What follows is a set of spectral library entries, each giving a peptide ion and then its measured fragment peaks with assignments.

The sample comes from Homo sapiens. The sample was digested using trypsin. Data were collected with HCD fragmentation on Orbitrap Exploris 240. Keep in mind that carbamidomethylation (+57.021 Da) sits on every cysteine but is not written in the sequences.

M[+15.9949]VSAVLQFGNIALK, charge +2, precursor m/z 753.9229
1260.734 | 37 "y12"; 1173.725 | 13; 1172.503 | 7; 1142.519 | 5; 1102.656 | 20 "y10";
1021.959 | 5; 1003.598 | 48 "y9"; 995.454 | 5; 913.494 | 6; 899.406 | 7;
898.401 | 6; 897.410 | 5; 890.511 | 16 "y8"; 874.479 | 6; 873.488 | 19 "y8-NH3";
867.374 | 8; 772.414 | 5; 763.462 | 6; 762.448 | 23 "y7"; 745.415 | 5 "precursor-NH3++";
738.328 | 12; 673.366 | 5; 671.229 | 7; 637.271 | 6; 615.388 | 19 "y6";
614.296 | 6; 579.268 | 7; 543.254 | 11; 506.236 | 8; 504.250 | 10 "b5";
476.256 | 6 "a5"; 440.253 | 6 "b5-CH4SO"; 405.181 | 17 "b4"; 404.248 | 10; 387.167 | 20 "b4-H2O";
377.193 | 6; 367.197 | 7; 356.194 | 5 "int(GNIA)"; 350.149 | 7; 334.143 | 21 "b3";
331.235 | 11 "y3"; 323.172 | 5; 316.133 | 8 "b3-H2O"; 291.168 | 7; 285.156 | 5 "int(GNI)";
276.135 | 5 "int(QF)"; 270.146 | 8 "b3-CH4SO"; 261.160 | 7; 260.197 | 10 "y2"; 258.145 | 7 "int(VSA)";
247.111 | 50 "b2"; 242.150 | 10 "int(LQ)"; 240.135 | 7 "int(VSA-H2O)"; 235.109 | 5; 233.165 | 14;
219.116 | 100 "a2"; 215.140 | 5; 210.026 | 5; 207.112 | 6; 201.124 | 8;
183.113 | 10 "b2-CH4SO"; 175.119 | 13; 158.092 | 5; 155.118 | 26
Assignment confidence: 0.99

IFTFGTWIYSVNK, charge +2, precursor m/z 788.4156
1316.691 | 15; 1315.669 | 22 "b11"; 1214.629 | 24 "y10"; 1067.556 | 33 "y9"; 1049.552 | 13 "y9-H2O";
1010.518 | 13 "y8"; 959.512 | 11; 929.705 | 8; 909.481 | 24 "y7"; 723.400 | 15 "y6";
610.324 | 38 "y5"; 604.515 | 8; 592.296 | 9; 575.269 | 9; 458.243 | 12 "int(GTWI)";
447.259 | 37 "y4"; 362.207 | 14 "b3"; 360.229 | 7 "y3"; 344.199 | 18 "b3-H2O"; 332.160 | 11;
272.173 | 34; 261.159 | 82 "b2"; 249.124 | 18 "int(FT)"; 244.132 | 9 "y2-NH3"; 240.100 | 7;
233.165 | 100 "a2"; 229.043 | 8; 227.175 | 9; 226.120 | 14; 221.129 | 36 "int(FT-CO)";
215.139 | 8; 205.097 | 10 "int(FG)"; 199.109 | 8; 187.143 | 12; 185.165 | 12;
183.151 | 17; 181.096 | 9; 175.119 | 26; 170.060 | 15; 159.092 | 23 "immonium W"
Assignment confidence: 0.99

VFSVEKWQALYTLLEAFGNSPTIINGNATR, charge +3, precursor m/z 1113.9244
1775.891 | 7; 1663.832 | 10; 1662.859 | 10; 1661.808 | 15 "y16"; 1644.806 | 12 "y16-NH3";
1566.848 | 8; 1532.766 | 28 "y15"; 1516.745 | 11 "y15-NH3 isotope"; 1515.755 | 8 "y15-NH3"; 1501.810 | 11;
1461.744 | 36 "y14"; 1445.734 | 12 "y26-NH3++"; 1444.715 | 9 "y14-NH3"; 1420.749 | 7; 1353.710 | 7;
1352.672 | 9; 1351.703 | 10 "b11"; 1320.195 | 8; 1319.719 | 7; 1314.675 | 83 "y13";
1297.659 | 22 "y13-NH3"; 1257.658 | 25 "y12"; 1244.658 | 8; 1240.641 | 9 "y12-NH3"; 1206.630 | 8;
1190.653 | 8; 1188.639 | 30 "b10"; 1143.610 | 38 "y11"; 1121.611 | 11; 1076.555 | 14 "y20++";
1075.568 | 26 "b9"; 1056.582 | 100 "y10"; 1039.534 | 8; 1004.525 | 15 "b8"; 959.522 | 10 "y9";
905.496 | 8; 858.481 | 10 "y8"; 848.450 | 8; 807.968 | 6; 774.420 | 16 "b13-H2O++";
745.394 | 47 "y7"; 726.882 | 23 "b12++"; 718.374 | 29 "b12-NH3++"; 717.875 | 25 "b12-H2O++"; 691.374 | 6;
690.382 | 8 "b6"; 676.357 | 9 "b11++"; 632.310 | 44 "y6"; 594.819 | 12 "b10++"; 529.290 | 9 "y10++ isotope";
528.793 | 7 "y10++"; 518.268 | 17 "y5"; 477.214 | 8; 431.230 | 7; 360.191 | 8;
347.206 | 9 "y3"; 334.179 | 8 "b3"; 316.165 | 8 "b3-H2O"; 314.171 | 7 "int(LEA)"; 276.166 | 6 "y2";
258.159 | 9 "y2-H2O"; 247.144 | 12 "b2"; 243.135 | 7 "int(LE)"; 241.136 | 6
Assignment confidence: 0.99